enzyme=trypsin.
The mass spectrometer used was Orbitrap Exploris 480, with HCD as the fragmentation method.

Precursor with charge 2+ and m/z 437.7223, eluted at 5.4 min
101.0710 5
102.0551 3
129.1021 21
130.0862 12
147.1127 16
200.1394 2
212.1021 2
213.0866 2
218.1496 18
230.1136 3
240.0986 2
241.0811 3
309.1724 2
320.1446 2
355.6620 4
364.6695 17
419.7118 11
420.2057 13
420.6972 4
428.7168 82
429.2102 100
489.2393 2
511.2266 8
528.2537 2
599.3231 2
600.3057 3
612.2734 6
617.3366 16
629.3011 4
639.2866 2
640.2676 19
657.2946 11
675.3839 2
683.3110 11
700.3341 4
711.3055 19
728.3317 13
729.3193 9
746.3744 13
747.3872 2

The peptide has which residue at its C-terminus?
That is lysine (K).

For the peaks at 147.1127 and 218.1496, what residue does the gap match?
The spacing comes out at 71.0369. That corresponds to alanine (A), residue mass 71.0371.

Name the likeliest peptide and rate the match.
QENREAK
How sure: 99%

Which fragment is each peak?
429.2102 p-NH3(2+)
428.7168 p-H2O(2+)
129.1021 y1-H2O
711.3055 b6-NH3
640.2676 b5-NH3
218.1496 y2
364.6695 b6(2+)
147.1127 y1
617.3366 y5
728.3317 b6
746.3744 y6
130.0862 y1-NH3
657.2946 b5
511.2266 b4-NH3
101.0710 a1
355.6620 b6-H2O(2+)
700.3341 a6
629.3011 a5
600.3057 y5-NH3
102.0551 imm E
241.0811 b2-NH3
230.1136 a2
240.0986 b2-H2O
528.2537 b4
309.1724 y5(2+)
320.1446 b5-H2O(2+)
639.2866 b5-H2O
200.1394 y2-H2O
599.3231 y5-H2O

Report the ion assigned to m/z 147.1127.
The ion y1 gives the peak at m/z 147.1127; it corresponds to the last residue (K), charge 1+.

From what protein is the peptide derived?
4Fe-4S ferredoxin iron-sulfur binding domain protein (Amuc_0984, B2UQS8), residues 14 to 20.

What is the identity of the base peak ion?
It is p-NH3(2+) at m/z 429.2102: the whole peptide after loss of ammonia.